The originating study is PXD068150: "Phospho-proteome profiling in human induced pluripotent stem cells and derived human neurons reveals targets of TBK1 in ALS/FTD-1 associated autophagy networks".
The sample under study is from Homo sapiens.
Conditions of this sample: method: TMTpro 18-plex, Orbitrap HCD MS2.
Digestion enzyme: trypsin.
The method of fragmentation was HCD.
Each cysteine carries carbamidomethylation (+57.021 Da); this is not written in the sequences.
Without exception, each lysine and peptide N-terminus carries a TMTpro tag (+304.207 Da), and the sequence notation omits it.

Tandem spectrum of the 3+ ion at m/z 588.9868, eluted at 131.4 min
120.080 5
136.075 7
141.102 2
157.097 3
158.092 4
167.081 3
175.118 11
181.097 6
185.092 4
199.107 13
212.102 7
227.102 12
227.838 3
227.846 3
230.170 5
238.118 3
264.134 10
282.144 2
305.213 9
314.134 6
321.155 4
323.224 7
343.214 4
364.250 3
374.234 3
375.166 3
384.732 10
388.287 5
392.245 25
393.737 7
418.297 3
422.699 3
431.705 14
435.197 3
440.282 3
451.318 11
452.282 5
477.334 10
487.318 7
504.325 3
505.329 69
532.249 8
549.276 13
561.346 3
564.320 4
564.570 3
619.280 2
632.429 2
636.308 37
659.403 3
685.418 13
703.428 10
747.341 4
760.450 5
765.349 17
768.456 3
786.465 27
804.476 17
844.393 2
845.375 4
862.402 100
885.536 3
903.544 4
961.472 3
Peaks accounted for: [(175.118, "y1 +R"), (549.276, "y4 +PNY"), (636.308, "y5 +S"), (765.349, "y6 +E"), (862.402, "y7 +P"), (431.705, "y7^2"), (961.472, "y8 +V"), (392.245, "b1 +S"), (505.329, "b2 +L"), (703.428, "b4 +PT"), (804.476, "b5 +T"), (903.544, "b6 +V"), (158.092, "y1-NH3"), (321.155, "y2-NH3"), (435.197, "y3-NH3"), (532.249, "y4-NH3"), (619.280, "y5-NH3"), (747.341, "y6-H2O"), (844.393, "y7-H2O"), (845.375, "y7-NH3"), (422.699, "y7-H2O^2"), (487.318, "b2-H2O"), (685.418, "b4-H2O"), (786.465, "b5-H2O"), (885.536, "b6-H2O"), (364.250, "a1"), (477.334, "a2"), (157.097, "int(SP-CO)"), (167.081, "int(SP-H2O)"), (181.097, "int(PT-H2O)"), (185.092, "int(SP)"), (199.107, "int(PT)"), (212.102, "int(PN)"), (227.102, "int(PE)"), (314.134, "int(PES)"), (375.166, "int(PNY)"), (136.075, "Y immonium"), (305.213, "tag ion")]
Call: SLPTTVPESPNYR (0.99)
Modifications: only the fixed ones
Formula: C72[13C]7H126N18[15N]2O25
Bond coverage: 9 of 12
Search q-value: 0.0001
Protein: La-related protein 1 (LARP1, Q6PKG0)
Location: 766-778
Species: Homo sapiens
Measured neutral mass: 1763.939 Da